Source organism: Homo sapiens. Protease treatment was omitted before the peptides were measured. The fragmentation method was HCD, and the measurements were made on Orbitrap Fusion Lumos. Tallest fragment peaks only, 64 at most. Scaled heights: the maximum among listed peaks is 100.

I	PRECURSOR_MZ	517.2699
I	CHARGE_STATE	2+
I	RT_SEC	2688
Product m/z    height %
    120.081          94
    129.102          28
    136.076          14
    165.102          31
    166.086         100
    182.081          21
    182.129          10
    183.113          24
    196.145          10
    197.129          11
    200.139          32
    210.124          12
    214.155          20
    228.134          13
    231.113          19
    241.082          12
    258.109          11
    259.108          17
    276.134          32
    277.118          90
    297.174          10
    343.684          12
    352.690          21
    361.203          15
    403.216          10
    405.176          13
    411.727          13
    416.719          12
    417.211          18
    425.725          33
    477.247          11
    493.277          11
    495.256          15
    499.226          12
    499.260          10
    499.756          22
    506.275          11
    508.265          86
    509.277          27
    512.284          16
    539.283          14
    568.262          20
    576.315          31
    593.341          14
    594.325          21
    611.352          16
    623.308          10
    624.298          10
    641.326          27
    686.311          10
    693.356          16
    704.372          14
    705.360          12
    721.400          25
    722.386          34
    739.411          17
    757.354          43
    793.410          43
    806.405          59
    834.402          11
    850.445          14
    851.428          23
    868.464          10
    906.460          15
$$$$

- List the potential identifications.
  QVKGPTQEF
Certainty: 99%
Alternative assignments: n/a

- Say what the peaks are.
  120.08  immonium F
166.09  y_1
200.14  a_2
210.12  b_2-18
228.13  b_2
258.11  internal-QE
277.12  y_2-18
297.17  b_6-18^2
361.20  b_7-18^2
405.18  y_3-18
425.73  b_8-18^2
493.28  b_5-17
508.27  parent-18^2
593.34  b_6-18
594.33  b_6-17
611.35  b_6
721.40  b_7-18
722.39  b_7-17
739.41  b_7
806.41  y_7
850.45  b_8-18
851.43  b_8-17